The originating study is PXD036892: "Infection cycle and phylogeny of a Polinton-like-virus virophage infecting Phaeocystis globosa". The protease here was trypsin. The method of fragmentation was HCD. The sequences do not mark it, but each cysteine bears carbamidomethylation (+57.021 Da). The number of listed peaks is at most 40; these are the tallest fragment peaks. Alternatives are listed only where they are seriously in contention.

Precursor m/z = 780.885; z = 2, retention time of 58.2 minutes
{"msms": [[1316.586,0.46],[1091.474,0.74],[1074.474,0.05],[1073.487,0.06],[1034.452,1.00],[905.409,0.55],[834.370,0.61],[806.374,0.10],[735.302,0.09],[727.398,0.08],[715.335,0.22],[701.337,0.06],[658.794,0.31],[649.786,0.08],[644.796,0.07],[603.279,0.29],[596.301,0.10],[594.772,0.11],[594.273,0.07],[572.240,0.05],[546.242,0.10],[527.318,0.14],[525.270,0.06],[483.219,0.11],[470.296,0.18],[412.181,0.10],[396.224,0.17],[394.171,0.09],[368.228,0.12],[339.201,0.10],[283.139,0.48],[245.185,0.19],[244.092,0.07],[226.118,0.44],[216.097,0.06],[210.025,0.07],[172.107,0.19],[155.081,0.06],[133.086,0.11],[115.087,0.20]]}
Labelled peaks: {"245.185": "y2+", "470.296": "y4+", "527.318": "y5+", "727.398": "y7+", "244.092": "b2+", "572.240": "b5+", "735.302": "b6+", "834.370": "b7+", "905.409": "b8+", "1034.452": "b9+", "1091.474": "b10+", "546.242": "b10++", "594.772": "b11++", "1316.586": "b12+", "658.794": "b12++", "715.335": "b13++", "649.786": "b12-H2O++", "216.097": "a2+", "806.374": "a7+", "155.081": "internal GP", "226.118": "internal PQ", "283.139": "internal GPQ", "339.201": "internal PQI", "396.224": "internal GPQI", "412.181": "internal EGPQ"}
Suggested sequence: NEGRDYVAEGPQIL 0.99
PTMs: none
Measured neutral mass: 1559.755 Da
Cleavage: one end was not made by the enzyme